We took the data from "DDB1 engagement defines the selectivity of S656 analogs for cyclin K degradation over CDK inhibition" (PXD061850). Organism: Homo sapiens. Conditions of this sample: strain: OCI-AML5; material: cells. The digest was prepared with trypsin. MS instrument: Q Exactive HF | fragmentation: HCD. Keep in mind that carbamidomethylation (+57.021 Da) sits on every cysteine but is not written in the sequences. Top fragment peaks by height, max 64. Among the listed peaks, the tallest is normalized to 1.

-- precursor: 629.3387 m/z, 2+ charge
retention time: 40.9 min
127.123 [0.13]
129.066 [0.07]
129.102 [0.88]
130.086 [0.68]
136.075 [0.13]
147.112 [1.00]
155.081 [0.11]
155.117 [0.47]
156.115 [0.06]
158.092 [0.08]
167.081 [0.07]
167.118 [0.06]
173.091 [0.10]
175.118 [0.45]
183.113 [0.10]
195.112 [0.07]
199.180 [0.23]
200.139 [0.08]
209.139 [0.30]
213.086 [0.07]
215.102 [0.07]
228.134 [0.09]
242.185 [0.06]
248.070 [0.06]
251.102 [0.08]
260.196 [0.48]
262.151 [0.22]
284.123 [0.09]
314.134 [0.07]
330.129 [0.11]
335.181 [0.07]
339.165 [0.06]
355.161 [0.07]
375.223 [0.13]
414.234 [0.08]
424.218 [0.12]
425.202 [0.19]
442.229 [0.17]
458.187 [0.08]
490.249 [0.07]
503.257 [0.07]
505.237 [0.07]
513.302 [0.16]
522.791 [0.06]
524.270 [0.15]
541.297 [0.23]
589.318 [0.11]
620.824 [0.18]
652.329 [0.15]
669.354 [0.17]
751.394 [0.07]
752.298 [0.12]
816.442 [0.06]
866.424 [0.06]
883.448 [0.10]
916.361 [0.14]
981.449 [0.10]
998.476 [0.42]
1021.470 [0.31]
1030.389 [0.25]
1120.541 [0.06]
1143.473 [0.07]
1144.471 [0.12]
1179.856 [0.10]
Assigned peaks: y1 at 147.112, y2 at 260.196, y3 at 375.223, y4 at 490.249, y5 at 589.318, y7 at 816.442, b1 at 155.117, b4 at 442.229, b5 at 541.297, b6 at 669.354, b6++ at 335.181, b8 at 883.448, b9 at 998.476, y1-H2O at 129.102, y1-NH3 at 130.086, y2-H2O at 242.185, b2-NH3 at 195.112, b4-H2O at 424.218, b4-NH3 at 425.202, b5-NH3 at 524.270, b6-NH3 at 652.329, b7-NH3 at 751.394, b8-NH3 at 866.424, b9-NH3 at 981.449, a1 at 127.123, a4 at 414.234, a5 at 513.302, prec-NH3++ at 620.824, internal VQ-CO at 200.139, internal VD at 215.102, internal VQ at 228.134, internal VDD at 330.129, internal QVDD at 458.187
Best candidate: [Delta:H(2)C(2)]-KGTEVQVDDIK [90%]
Mods: an acetaldehyde adduct on the N-terminus; Calculated monoisotopic mass: 1256.6612 Da; Share of listed intensity explained: 64%; Cleavages seen: 8 of 10; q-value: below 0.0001; Residues whose order the peaks leave open: G2-E4